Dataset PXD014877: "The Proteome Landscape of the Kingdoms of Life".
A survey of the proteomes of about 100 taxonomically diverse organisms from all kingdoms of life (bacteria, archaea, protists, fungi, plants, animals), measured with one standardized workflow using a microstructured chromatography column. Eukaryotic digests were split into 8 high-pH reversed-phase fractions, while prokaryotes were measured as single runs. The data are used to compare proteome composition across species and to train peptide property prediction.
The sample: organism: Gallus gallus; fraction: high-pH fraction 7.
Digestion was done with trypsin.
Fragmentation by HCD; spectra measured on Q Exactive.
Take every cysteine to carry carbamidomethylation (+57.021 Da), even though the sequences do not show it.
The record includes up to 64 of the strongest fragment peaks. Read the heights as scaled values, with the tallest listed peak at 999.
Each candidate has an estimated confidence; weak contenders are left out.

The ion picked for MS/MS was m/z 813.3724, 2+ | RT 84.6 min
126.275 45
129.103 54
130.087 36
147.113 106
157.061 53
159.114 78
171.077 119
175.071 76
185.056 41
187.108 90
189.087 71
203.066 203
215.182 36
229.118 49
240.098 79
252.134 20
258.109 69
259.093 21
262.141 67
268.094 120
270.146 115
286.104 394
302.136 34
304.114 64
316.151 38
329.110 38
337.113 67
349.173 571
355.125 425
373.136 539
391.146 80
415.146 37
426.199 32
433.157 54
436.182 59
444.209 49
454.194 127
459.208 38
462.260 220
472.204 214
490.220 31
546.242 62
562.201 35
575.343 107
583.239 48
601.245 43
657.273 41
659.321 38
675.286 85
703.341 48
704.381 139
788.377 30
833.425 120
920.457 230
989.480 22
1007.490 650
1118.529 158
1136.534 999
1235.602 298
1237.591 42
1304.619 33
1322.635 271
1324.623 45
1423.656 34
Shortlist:
1. DSTSVESSEELISDK | 99%
Precursor error: -0.8 ppm
Intensity explained: 77%
Cleavages seen: 13 of 14
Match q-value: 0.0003
Neutral mass: 1624.730 Da
Peak labels:
1136.534 → y10
1007.490 → y9
349.173 → y3
373.136 → b4-18
286.104 → b3-18
1235.602 → y11
1322.635 → y12
920.457 → y8
462.260 → y4
472.204 → b5-18
203.066 → b2
1118.529 → y10-18
704.381 → y6
833.425 → y7
171.077 → int(ST-18)
575.343 → y5
147.113 → y1
187.108 → int(SV)
391.146 → b4
159.114 → int(SV-28)
175.071 → a2
189.087 → int(ST)
262.141 → y2
304.114 → b3
433.157 → int(ESSE)
129.103 → y1-18
229.118 → int(VE)
703.341 → y13-18^2+
601.245 → b6-18
185.056 → b2-18
459.208 → int(SEEL)
316.151 → int(SVE)
130.087 → y1-17
1304.619 → y12-18
490.220 → b5
989.480 → y9-18
259.093 → int(EE)